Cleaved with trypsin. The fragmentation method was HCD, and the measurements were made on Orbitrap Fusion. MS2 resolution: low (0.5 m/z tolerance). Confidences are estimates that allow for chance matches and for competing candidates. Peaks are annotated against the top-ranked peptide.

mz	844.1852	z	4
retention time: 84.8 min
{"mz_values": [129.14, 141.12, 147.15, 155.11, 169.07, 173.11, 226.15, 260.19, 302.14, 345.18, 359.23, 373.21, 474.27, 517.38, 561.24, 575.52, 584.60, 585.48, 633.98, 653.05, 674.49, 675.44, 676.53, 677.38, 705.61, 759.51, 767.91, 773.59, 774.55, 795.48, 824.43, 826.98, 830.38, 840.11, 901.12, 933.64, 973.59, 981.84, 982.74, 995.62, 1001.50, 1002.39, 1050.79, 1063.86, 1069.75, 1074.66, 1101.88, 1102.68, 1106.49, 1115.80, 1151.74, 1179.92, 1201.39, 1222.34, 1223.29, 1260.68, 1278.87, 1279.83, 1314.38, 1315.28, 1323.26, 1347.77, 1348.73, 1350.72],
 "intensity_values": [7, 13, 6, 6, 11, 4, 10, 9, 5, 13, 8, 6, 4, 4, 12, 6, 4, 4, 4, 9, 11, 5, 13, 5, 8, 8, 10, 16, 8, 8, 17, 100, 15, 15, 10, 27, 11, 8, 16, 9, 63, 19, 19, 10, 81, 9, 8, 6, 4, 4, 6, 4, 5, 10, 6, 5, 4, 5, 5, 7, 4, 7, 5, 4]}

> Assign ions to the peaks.
y1-H2O at 129.14; a2 at 141.12; y1 at 147.15; b2 at 169.07; b3 at 226.15; y2 at 260.19; a4 at 345.18; y3 at 359.23; b4 at 373.21; y4 at 474.27; y5 at 561.24; y6 or y13^2 at 674.49; b20^3 at 676.53; b16^2 at 759.51; y7 at 773.59; y7+i at 774.55; b25^3 at 830.38; b27^3 at 901.12; y9 at 973.59; y29^3 at 1001.50; y10 at 1074.66; y23^2 at 1222.34; y12 at 1260.68; y24^2 at 1278.87; y25^2 at 1314.38; y13 at 1347.77; y13+i at 1348.73; b27^2 at 1350.72

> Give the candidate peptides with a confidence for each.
{"APGFGFGIAISGGRDNPHFQSGETSIVISDVLK": "very strong, 99%"}

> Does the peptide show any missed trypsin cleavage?
1, on the C-terminal side of R14.